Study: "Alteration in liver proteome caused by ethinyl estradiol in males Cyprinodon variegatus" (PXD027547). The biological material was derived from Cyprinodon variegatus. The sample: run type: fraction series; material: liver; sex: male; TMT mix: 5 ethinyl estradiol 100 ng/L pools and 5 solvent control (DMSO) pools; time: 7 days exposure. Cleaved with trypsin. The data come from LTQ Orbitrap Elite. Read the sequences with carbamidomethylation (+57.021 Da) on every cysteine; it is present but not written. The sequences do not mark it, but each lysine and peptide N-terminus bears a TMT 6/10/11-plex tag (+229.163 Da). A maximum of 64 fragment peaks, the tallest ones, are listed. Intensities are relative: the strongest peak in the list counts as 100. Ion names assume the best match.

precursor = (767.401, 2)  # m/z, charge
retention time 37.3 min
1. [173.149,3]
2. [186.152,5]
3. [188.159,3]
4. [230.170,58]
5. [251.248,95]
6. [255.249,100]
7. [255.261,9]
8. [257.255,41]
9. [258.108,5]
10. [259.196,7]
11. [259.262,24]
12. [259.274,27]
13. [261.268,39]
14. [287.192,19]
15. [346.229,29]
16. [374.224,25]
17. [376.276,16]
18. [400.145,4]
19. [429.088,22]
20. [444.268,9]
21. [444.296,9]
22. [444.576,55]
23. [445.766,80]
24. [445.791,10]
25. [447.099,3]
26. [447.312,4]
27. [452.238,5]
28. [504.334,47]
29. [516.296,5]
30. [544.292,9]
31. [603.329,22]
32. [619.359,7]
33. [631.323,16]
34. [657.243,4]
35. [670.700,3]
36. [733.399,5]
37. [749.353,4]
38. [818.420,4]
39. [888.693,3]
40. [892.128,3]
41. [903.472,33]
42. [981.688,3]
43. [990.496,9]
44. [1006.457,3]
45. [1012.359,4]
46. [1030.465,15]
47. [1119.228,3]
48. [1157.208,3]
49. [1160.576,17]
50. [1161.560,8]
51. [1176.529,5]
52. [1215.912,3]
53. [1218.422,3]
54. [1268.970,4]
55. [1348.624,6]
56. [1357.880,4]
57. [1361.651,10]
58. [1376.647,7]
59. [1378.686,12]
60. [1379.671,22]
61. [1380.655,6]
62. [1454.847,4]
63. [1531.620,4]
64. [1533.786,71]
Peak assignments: prec at 1533.786; whole tag at 230.170; y3 at 504.334; y7 at 903.472; a2 at 346.229; b2 at 374.224; a5 at 603.329; b1 at 287.192; y10 at 1160.576; y1 at 376.276; b5 at 631.323; b9 at 1030.465; b4 at 544.292; y8 at 990.496; a1 at 259.196; y4 at 619.359; y5 at 733.399; int(SP[Oxidation]G) at 258.108; a4 at 516.296; y7^2 at 452.238; int(P[Oxidation]GND) at 400.145; y2 at 447.312
Possible identities:
1. GSP[Oxidation]GSP[Oxidation]GNDGAK | 0.75
Measured neutral mass: 1532.787 Da